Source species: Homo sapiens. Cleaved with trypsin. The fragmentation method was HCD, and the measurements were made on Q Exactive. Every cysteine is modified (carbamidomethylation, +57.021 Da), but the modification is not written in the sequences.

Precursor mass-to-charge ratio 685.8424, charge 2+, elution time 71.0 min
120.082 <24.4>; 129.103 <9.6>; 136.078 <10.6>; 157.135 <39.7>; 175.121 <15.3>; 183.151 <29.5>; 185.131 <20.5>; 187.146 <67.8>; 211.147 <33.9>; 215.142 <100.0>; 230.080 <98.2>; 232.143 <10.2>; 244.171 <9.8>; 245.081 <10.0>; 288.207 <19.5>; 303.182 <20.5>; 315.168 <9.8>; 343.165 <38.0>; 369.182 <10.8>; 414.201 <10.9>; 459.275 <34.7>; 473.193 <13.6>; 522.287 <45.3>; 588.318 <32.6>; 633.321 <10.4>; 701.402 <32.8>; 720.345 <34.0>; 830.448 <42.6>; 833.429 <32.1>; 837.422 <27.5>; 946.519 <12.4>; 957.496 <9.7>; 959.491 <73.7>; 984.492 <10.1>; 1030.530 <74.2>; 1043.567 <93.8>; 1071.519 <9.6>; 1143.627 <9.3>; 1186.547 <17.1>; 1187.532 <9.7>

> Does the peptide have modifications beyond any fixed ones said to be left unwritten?
No, none.

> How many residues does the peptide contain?
The peptide has 12 residues.

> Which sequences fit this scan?
AIDSFGFETDLR (99%)

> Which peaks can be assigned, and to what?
{"157.135": "a2", "720.345": "b7-H2O", "837.422": "y7", "120.082": "F immonium", "185.131": "b2", "288.207": "y2", "1186.547": "y10", "175.121": "y1", "369.182": "b4-H2O", "633.321": "y5", "984.492": "y8", "1071.519": "y9"}

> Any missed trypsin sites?
None were missed.

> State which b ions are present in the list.
b2.

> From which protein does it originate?
116 kDa U5 small nuclear ribonucleoprotein component (EFTUD2, Q15029), residues 877 to 888.